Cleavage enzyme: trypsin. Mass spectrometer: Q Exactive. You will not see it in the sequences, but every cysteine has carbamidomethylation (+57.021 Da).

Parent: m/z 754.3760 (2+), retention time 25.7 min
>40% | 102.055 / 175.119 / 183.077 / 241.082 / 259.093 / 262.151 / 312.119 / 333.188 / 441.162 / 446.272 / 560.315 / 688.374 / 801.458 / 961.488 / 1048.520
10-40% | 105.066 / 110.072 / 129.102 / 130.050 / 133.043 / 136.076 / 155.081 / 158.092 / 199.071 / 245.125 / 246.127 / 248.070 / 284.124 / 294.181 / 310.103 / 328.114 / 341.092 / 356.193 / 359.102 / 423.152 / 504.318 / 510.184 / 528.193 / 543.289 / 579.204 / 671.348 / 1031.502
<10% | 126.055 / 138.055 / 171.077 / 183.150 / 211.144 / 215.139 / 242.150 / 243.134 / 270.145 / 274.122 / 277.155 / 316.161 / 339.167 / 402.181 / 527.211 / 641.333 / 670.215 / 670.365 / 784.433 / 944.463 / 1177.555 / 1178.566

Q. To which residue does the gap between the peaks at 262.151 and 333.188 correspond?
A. A difference of 71.037 is observed; it matches alanine (A), residue mass 71.037.

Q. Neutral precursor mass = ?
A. 1506.737 Da. Working: subtract the proton mass 1.00728 from the m/z, then multiply by 2.

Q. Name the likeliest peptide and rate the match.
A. TYANPCQLRAASR - good

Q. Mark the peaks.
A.
mz,ion
133.04,Imm-C(cam)
136.08,Imm-Y
158.09,y1-NH3+
175.12,y1+
245.13,y2-NH3+
262.15,y2+
316.16,y3-NH3+
333.19,y3+
402.18,int(CQL)
543.29,y5-NH3+
560.32,y5+
784.43,y7-NH3+
801.46,y7+
944.46,y8-NH3+
961.49,y8+
Another precursor seems to contribute: QAEESCLQNLASR (2+, m/z 753.36): y4+ 446.27, y6+ 688.37, y9+ 1048.52, y10+ 1177.56